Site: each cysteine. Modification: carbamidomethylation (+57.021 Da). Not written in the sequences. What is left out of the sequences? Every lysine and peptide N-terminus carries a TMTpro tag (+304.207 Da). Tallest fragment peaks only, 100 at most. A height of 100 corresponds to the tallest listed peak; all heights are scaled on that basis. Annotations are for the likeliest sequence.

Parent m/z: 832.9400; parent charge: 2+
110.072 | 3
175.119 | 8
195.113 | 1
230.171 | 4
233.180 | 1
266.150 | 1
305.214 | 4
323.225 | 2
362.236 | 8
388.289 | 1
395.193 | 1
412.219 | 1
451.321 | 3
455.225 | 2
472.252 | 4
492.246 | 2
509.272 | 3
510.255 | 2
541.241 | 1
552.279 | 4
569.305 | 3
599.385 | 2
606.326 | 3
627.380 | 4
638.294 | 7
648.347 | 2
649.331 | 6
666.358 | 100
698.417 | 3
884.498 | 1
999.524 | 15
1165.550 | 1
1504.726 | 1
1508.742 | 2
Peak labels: {"y1 +R": 175.119, "y4 +PAE": 472.252, "y5 +P": 569.305, "y6 +P": 666.358, "b1 +G": 362.236, "b4 +PPA": 627.380, "b5 +A": 698.417, "b6 +W": 884.498, "b7 +D": 999.524, "y4-NH3": 455.225, "y5-NH3": 552.279, "y6-H2O": 648.347, "y6-NH3": 649.331, "a4": 599.385, "int. PP": 195.113, "int. PPA": 266.150, "int. PPAE": 395.193, "int. PPPAE": 492.246, "int. PAAWD": 541.241, "int. PPAAWD": 638.294, "intact tag": 305.214}
Potential peptides:
- GPPAAWDPPPAER 99%
Elemental formula: C70[13C]7H114N18[15N]2O21 | Mass error: +0.7 ppm | Intensity explained: 86% | From protein: Ras-interacting protein 1 (RASIP1, Q5U651) | Protein's organism: Homo sapiens | Observed mass: 1663.865 Da | Order not shown by the fragments: P2-A4, P10-E12

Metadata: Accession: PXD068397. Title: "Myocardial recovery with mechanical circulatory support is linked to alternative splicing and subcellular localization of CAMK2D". The biological source of the sample is Homo sapiens. The proteins underwent trypsin digestion. Which instrument? Q Exactive HF-X. Charge deconvolution was applied to those fragments whose charge was readable.